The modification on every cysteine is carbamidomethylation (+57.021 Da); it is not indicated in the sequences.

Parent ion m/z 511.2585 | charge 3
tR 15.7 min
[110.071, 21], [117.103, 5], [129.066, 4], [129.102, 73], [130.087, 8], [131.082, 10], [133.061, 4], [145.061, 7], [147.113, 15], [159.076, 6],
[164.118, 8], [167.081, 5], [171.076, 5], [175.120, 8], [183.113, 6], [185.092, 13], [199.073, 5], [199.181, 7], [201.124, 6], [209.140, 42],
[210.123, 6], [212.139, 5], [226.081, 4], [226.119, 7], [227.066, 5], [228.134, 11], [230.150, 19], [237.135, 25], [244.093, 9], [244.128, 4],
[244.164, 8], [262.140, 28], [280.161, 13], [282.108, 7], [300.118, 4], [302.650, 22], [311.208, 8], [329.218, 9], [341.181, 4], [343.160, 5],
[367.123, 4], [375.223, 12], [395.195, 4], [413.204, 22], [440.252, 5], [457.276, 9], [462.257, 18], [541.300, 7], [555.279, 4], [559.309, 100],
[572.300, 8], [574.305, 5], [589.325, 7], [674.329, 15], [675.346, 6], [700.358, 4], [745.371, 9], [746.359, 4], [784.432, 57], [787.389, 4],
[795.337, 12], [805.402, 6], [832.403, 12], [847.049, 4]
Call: TKVQDQSADPSIDK
P(correct): 99%
Modified residues: none | Monoisotopic mass: 1530.7526 Da | Mass error: +0.7 ppm | Intensity explained: 53% | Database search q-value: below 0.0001 | Taxon: Echinococcus multilocularis | Order not fixed by the main ion series: T1-K2
What each peak is: 559.309 [y5] | 129.102 [y1-H2O] | 262.140 [y2] | 413.204 [internal-DPSI] | 230.150 [b2] | 462.257 [y4] | 674.329 [y6] | 147.113 [y1] | 280.161 [y5++] | 375.223 [y3] | 832.403 [y8] | 745.371 [y7] | 457.276 [b4] | 329.218 [b3] | 311.208 [b3-H2O] | 130.087 [y1-NH3] | 572.300 [b5] | 541.300 [y5-H2O] | 282.108 [internal-DPS-H2O] | 212.139 [b2-H2O] | 440.252 [b4-NH3] | 343.160 [internal-VQD] | 244.128 [y2-H2O] | 700.358 [b6] | 300.118 [internal-DPS] | 555.279 [b5-NH3] | 787.389 [b7]

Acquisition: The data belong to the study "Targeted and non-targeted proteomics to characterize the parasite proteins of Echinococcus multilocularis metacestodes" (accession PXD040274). Sample organism: Echinococcus multilocularis. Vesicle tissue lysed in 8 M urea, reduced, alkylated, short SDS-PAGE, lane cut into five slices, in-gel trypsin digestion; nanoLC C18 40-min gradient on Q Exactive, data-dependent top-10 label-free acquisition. Sample details: material: metacestode vesicle tissue; method: nanoLC C18, Q Exactive, data-dependent label-free. Digestion of the proteins employed trypsin. Method used for fragmentation: HCD.